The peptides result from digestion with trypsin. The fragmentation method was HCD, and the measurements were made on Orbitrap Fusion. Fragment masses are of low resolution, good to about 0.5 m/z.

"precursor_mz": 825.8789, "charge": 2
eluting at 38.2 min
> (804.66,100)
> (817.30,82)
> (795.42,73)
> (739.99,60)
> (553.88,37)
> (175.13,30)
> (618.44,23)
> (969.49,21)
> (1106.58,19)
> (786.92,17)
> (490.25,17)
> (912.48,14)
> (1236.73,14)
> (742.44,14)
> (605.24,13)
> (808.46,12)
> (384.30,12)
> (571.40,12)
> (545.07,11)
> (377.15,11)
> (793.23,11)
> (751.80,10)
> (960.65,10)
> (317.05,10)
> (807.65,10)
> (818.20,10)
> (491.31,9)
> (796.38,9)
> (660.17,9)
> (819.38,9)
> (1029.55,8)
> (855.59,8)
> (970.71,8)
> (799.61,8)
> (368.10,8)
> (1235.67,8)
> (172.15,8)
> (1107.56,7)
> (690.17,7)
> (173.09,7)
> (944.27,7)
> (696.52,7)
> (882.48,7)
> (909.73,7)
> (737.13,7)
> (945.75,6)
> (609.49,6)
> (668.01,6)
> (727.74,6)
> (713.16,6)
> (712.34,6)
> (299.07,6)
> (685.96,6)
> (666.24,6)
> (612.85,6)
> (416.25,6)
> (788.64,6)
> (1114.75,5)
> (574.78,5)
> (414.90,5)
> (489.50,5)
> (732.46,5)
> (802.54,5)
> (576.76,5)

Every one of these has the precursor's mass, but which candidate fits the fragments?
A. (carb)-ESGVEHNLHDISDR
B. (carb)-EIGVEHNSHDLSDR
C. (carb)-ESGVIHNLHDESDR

The answer is A.

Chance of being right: 0.85
Fragment assignments:
prec-H2O²⁺: 817.30
y13²⁺: 739.99
y9²⁺: 553.88
y1: 175.13
y10²⁺: 618.44
y8: 969.49
y9: 1106.58
y4: 490.25
y6: 742.44
y5: 605.24
b5: 545.07
y3: 377.15
b3: 317.05
y7: 855.59
y10: 1235.67
y9 13C: 1107.56
b1: 173.09
y12²⁺: 696.52
y11²⁺: 668.01
b3-H2O: 299.07
b4: 416.25